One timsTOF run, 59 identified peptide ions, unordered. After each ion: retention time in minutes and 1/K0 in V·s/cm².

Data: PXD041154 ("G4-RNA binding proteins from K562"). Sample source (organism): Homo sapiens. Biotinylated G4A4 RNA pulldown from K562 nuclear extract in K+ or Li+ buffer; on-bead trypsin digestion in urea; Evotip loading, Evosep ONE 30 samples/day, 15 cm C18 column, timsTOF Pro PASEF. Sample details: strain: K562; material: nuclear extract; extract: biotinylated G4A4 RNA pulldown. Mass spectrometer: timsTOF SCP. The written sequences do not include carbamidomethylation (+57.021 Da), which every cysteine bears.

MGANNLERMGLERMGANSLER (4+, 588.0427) RT 26.2 min; 1/K0 = 0.883
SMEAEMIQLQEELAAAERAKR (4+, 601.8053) RT 36.0 min; 1/K0 = 0.827
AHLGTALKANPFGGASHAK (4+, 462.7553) RT 15.8 min; 1/K0 = 0.796
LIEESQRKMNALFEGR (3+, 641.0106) RT 22.5 min; 1/K0 = 0.882
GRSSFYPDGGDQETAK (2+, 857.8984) RT 14.5 min; 1/K0 = 1.022
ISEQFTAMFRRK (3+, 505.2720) RT 23.1 min; 1/K0 = 0.756
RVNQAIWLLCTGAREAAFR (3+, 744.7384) RT 32.4 min; 1/K0 = 0.993
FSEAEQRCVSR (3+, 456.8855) RT 10.4 min; 1/K0 = 0.760
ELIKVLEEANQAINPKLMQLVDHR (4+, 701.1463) RT 39.8 min; 1/K0 = 0.911
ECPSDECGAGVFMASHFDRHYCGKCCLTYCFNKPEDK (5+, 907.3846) RT 25.6 min; 1/K0 = 1.058
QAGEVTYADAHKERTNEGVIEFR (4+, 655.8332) RT 18.0 min; 1/K0 = 0.924
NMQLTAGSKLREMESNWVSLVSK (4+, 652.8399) RT 37.7 min; 1/K0 = 0.861
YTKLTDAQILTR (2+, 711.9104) RT 20.4 min; 1/K0 = 0.982
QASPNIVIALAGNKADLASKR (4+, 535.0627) RT 26.1 min; 1/K0 = 0.821
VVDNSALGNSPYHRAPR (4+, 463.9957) RT 13.3 min; 1/K0 = 0.786
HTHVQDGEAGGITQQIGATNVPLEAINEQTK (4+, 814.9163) RT 26.4 min; 1/K0 = 1.057
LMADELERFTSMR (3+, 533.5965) RT 32.3 min; 1/K0 = 0.806
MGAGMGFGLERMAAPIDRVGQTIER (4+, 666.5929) RT 32.5 min; 1/K0 = 0.972
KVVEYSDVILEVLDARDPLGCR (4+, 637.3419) RT 41.8 min; 1/K0 = 0.858
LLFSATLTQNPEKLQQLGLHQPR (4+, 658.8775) RT 30.8 min; 1/K0 = 0.925
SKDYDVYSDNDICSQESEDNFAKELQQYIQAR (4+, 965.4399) RT 38.8 min; 1/K0 = 1.022
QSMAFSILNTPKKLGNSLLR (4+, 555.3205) RT 32.1 min; 1/K0 = 0.881
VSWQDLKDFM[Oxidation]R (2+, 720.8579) RT 28.8 min; 1/K0 = 1.020
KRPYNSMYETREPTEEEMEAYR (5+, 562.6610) RT 18.9 min; 1/K0 = 0.855
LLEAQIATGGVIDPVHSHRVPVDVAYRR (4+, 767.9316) RT 24.6 min; 1/K0 = 0.976
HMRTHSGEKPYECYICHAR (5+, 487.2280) RT 12.6 min; 1/K0 = 0.825
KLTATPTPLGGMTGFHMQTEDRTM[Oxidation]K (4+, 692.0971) RT 22.7 min; 1/K0 = 0.948
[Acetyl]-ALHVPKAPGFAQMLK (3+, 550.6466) RT 30.9 min; 1/K0 = 0.821
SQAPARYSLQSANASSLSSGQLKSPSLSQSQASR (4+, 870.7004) RT 21.3 min; 1/K0 = 1.043
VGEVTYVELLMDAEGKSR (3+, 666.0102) RT 38.1 min; 1/K0 = 0.936
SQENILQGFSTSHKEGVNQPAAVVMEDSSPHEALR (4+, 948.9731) RT 27.4 min; 1/K0 = 1.127
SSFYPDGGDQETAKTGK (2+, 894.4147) RT 14.8 min; 1/K0 = 1.057
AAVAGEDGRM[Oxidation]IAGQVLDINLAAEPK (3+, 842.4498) RT 31.4 min; 1/K0 = 1.083
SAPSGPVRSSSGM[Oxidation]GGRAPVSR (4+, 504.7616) RT 8.5 min; 1/K0 = 0.816
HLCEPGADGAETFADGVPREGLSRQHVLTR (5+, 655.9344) RT 21.7 min; 1/K0 = 0.933
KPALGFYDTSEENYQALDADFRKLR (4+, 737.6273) RT 32.2 min; 1/K0 = 0.957
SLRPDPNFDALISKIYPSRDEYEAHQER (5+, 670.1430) RT 31.3 min; 1/K0 = 0.911
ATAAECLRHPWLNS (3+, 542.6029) RT 22.7 min; 1/K0 = 0.825
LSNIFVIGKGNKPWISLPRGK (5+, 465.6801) RT 29.5 min; 1/K0 = 0.833
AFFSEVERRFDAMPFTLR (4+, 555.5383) RT 39.5 min; 1/K0 = 0.865
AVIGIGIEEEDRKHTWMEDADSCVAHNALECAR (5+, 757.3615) RT 28.3 min; 1/K0 = 0.987
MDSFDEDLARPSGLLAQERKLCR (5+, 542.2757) RT 27.8 min; 1/K0 = 0.821
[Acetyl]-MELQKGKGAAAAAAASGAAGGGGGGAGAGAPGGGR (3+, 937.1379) RT 19.5 min; 1/K0 = 1.006
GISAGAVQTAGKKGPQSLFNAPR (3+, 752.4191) RT 21.2 min; 1/K0 = 1.043
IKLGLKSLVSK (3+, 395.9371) RT 20.1 min; 1/K0 = 0.735
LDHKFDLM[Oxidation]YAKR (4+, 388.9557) RT 15.8 min; 1/K0 = 0.719
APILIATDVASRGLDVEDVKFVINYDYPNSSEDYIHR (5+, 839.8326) RT 39.7 min; 1/K0 = 1.052
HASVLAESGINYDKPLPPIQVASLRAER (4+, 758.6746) RT 27.5 min; 1/K0 = 1.005
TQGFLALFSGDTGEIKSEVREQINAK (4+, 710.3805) RT 36.9 min; 1/K0 = 0.979
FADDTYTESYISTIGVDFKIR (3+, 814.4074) RT 39.5 min; 1/K0 = 1.067
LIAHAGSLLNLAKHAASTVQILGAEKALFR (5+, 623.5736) RT 40.8 min; 1/K0 = 0.927
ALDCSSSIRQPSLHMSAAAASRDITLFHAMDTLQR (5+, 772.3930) RT 31.1 min; 1/K0 = 1.005
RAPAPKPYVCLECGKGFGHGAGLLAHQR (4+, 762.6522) RT 19.2 min; 1/K0 = 1.016
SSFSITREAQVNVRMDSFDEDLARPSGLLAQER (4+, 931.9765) RT 32.0 min; 1/K0 = 1.043
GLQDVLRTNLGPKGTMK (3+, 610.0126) RT 24.8 min; 1/K0 = 0.848
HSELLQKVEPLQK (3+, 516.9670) RT 17.5 min; 1/K0 = 0.885
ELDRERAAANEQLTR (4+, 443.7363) RT 13.5 min; 1/K0 = 0.778
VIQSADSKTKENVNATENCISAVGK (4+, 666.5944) RT 17.7 min; 1/K0 = 0.925
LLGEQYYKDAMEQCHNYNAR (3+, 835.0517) RT 25.8 min; 1/K0 = 0.994